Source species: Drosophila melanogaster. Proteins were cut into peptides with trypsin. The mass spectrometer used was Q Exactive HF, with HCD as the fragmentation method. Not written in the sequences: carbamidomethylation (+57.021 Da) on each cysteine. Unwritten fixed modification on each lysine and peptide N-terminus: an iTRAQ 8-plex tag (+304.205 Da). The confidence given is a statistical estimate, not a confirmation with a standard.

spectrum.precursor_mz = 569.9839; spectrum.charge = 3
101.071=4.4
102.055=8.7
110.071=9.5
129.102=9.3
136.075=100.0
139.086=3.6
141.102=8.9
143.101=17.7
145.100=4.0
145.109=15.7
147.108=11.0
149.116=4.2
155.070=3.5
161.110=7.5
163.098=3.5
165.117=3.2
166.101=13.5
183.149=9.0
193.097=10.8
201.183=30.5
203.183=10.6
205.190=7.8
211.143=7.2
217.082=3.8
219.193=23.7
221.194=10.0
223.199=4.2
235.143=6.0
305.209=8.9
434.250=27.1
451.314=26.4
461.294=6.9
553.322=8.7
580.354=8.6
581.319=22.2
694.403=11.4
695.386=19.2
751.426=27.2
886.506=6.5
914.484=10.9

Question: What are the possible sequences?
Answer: EFLGYVDEK, confident

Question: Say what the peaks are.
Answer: 102.055 = imm E; 136.075 = imm Y; 305.209 = tag ion; 434.250 = b1; 451.314 = y1; 553.322 = a2; 580.354 = y2; 581.319 = b2; 694.403 = b3; 695.386 = y3; 751.426 = b4; 914.484 = b5

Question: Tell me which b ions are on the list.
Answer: b1, b2, b3, b4 and b5.